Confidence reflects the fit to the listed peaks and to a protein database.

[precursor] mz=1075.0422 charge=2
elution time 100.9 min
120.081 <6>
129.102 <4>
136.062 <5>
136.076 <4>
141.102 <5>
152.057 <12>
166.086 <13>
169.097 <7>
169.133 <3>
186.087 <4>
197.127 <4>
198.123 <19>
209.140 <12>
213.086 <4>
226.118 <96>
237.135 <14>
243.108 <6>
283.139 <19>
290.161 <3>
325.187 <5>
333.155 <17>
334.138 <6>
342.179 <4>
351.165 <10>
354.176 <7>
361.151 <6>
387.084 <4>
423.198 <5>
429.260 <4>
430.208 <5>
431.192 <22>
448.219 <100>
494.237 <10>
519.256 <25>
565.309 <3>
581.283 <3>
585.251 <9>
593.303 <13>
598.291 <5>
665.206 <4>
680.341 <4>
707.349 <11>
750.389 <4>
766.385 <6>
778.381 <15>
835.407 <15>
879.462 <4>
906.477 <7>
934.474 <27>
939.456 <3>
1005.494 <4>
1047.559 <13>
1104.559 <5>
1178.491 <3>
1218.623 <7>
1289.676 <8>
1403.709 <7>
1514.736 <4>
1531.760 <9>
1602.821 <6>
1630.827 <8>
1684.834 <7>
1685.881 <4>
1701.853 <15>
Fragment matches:
166.09: y1
351.17: y3
448.22: y4
519.26: y5
237.14: b2
423.20: b4
494.24: b5
593.30: b6
707.35: b7
778.38: b8
835.41: b9
934.47: b10
1047.56: b11
1218.62: b13
1403.71: b15
1531.76: b16
766.39: b16++
1630.83: b17
1701.85: b18
333.16: y3-H2O
334.14: y3-NH3
430.21: y4-H2O
431.19: y4-NH3
290.16: b3-H2O
1514.74: b16-NH3
1684.83: b18-NH3
209.14: a2
565.31: a6
750.39: a8
906.48: a10
141.10: int. AP-CO
169.10: int. AP
186.09: int. NA
198.12: int. PQ-CO
226.12: int. PQ
243.11: int. NQ
283.14: int. PQG
342.18: int. NQV
354.18: int. APQG
120.08: Imm-F
First choice: HVADAVNAGVLGNANQVAPQGF
ID confidence: 99%
Mods: none | Mass error: -0.6 ppm | Explained intensity: 83% | Cleavages seen: 16 of 21 | Neutral mass: 2148.070 Da | Residues whose order the peaks leave open: H1-V2, A3-D4, G12-N13, A14-N15, Q20-G21

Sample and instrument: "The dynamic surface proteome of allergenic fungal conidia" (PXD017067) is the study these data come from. The study profiles surface-exposed and secreted proteins of allergenic fungal conidia by trypsin shaving, comparing the Aspergillus fumigatus surface proteome across growth temperatures and germination stages, and extends the comparison to Alternaria alternata, Penicillium rubens and Cladosporium herbarum. Sample details: strain: CEA10; material: resting conidia. Digestion: trypsin. Instrument | Q Exactive.